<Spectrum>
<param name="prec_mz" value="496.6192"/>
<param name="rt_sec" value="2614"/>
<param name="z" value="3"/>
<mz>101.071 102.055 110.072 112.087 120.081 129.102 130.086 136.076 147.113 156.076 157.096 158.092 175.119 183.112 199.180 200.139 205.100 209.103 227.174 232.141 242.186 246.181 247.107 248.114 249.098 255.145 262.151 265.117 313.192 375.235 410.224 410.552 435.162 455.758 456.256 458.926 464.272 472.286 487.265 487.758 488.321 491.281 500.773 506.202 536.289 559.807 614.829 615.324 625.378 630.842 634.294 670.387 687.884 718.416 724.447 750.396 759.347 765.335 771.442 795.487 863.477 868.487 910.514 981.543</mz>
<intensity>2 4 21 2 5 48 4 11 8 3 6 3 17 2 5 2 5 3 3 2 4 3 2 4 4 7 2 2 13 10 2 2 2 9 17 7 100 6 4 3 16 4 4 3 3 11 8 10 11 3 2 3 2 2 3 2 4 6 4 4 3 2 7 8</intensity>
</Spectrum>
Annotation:
110.072,imm(H)
175.119,y1+
488.321,y4+
313.192,y5++
625.378,y5+
559.807,y10++
615.324,y11-NH3++
375.235,y3+
455.758,y8++
614.829,y11-H2O++
981.543,y9+
458.926,y12+++
910.514,y8+
795.487,y7+
491.281,y9++
500.773,b9++
242.186,b2+
158.092,y1-NH3+
724.447,y6+
863.477,b8+
112.087,imm(R-NH3)
687.884,y12++
101.071,imm(Q)
262.151,y2+
First choice: IKQHADAVHLISR (0.99)
Chemical formula: C65H110N22O18
Calculated monoisotopic mass: 1486.8368 Da
Matched intensity: 37%
Protein's organism: Mus musculus
Observed mass: 1486.836 Da
Order taken from the database: none

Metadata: Sampled organism(s): Mus musculus. Recorded for this sample: genotype: wild type; material: forebrain; extract: integral membrane fraction (carbonate-extracted); time: adult. Peptides were generated by digestion with trypsin.